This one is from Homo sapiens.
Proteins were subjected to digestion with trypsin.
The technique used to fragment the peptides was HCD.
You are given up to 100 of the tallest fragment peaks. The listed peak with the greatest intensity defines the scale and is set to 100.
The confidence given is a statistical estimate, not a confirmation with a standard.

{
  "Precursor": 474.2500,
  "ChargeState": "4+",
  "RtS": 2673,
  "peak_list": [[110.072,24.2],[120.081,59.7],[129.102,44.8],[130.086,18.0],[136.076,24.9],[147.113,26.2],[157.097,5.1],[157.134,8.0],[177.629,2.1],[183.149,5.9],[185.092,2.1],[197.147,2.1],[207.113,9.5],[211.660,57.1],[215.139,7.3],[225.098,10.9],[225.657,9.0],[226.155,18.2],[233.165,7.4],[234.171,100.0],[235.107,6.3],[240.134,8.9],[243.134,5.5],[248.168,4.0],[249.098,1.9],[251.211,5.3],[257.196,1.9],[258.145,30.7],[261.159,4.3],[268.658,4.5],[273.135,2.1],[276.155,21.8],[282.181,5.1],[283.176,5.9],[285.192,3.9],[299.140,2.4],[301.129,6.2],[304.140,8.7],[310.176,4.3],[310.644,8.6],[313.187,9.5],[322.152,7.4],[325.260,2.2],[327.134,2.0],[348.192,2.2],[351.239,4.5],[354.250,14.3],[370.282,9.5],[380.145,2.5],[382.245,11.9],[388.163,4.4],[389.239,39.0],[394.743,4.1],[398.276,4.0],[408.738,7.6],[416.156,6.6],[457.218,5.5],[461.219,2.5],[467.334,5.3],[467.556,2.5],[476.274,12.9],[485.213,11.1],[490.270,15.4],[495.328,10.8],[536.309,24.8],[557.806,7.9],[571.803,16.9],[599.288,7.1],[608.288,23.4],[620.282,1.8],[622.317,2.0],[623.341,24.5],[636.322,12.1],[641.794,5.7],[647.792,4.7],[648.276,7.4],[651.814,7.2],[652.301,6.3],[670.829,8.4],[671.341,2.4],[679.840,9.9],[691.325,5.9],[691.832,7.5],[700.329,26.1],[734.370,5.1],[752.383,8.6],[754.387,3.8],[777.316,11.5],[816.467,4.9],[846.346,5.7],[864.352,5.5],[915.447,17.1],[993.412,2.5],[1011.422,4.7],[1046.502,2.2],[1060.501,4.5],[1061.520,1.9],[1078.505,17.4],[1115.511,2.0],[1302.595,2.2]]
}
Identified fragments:
120.081	Imm-F
129.102	y1-H2O
389.239	y3
258.145	y2-H2O
147.113	y1
700.329	y11 2+
136.076	Imm-Y
536.309	y4
623.341	y5
110.072	Imm-H
608.288	y9 2+
276.155	y2
226.155	b2
130.086	y1-NH3
1078.505	y8
915.447	y7
571.803	b10 2+
490.270	b9 2+
354.250	a4
636.322	b11 2+
382.245	b4
777.316	int. PSHYYE
485.213	int. PSHY
225.098	int. SH
495.328	b5
679.840	b12 2+
207.113	int. SF-CO
304.140	int. PSH-H2O
752.383	y6
670.829	b12-H2O 2+
408.738	b8 2+
691.832	y11-H2O 2+ iso1
648.276	int. PSHYY
233.165	int. FL-CO
322.152	int. PSH
215.139	int. LE-CO
599.288	y9-H2O 2+
235.107	int. SF
301.129	int. HY
283.176	b3
691.325	y11-H2O 2+
243.134	int. LE
467.334	a5
157.097	int. GV
734.370	y6-H2O
816.467	b8
1060.501	y8-H2O
268.658	y4 2+
388.163	int. SHY
261.159	int. FL
248.168	b5 2+
398.276	int. KGVL
285.192	int. KGV
380.145	int. YES
299.140	int. YY-CO
348.192	int. SFL
1302.595	y10
273.135	int. HY-CO
185.092	int. PS
327.134	int. YY
Sequence: PKGVLPSHYYESFLEK - near certain
PTMs: none; Protein: Signal-transducing adaptor protein 2 (STAP2, Q9UGK3); Residues: 13-28; Order not fixed by the main ion series: P1-K2